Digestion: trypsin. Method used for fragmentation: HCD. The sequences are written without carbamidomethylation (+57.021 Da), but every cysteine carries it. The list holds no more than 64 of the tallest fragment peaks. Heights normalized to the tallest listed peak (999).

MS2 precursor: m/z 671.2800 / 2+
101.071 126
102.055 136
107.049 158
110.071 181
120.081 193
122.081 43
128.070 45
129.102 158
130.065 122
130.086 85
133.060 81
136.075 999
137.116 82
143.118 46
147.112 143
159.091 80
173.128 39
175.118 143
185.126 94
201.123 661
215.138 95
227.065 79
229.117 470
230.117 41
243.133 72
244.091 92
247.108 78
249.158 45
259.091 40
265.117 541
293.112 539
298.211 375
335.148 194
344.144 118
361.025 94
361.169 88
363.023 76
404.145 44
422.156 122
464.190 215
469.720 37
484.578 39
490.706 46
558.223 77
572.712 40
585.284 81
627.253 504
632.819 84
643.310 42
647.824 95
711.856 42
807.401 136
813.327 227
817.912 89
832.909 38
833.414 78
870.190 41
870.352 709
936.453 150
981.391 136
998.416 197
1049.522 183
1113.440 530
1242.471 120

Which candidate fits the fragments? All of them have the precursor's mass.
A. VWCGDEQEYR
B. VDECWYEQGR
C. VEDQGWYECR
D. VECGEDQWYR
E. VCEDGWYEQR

Candidate C.

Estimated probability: 0.99
Peaks accounted for: 136.075 (imm. Y); 870.352 (y6); 201.123 (a2); 265.117 (internal-YE-CO); 293.112 (internal-YE); 1113.440 (y8); 627.253 (y4); 229.117 (b2); 813.327 (y5); 464.190 (y3); 998.416 (y7); 335.148 (y2); 175.118 (y1); 102.055 (imm. E); 981.391 (y7-NH3); 101.071 (imm. Q); 1242.471 (y9); 344.144 (b3); 244.091 (internal-DQ); 159.091 (imm. W); 490.706 (y7-H2O 2+)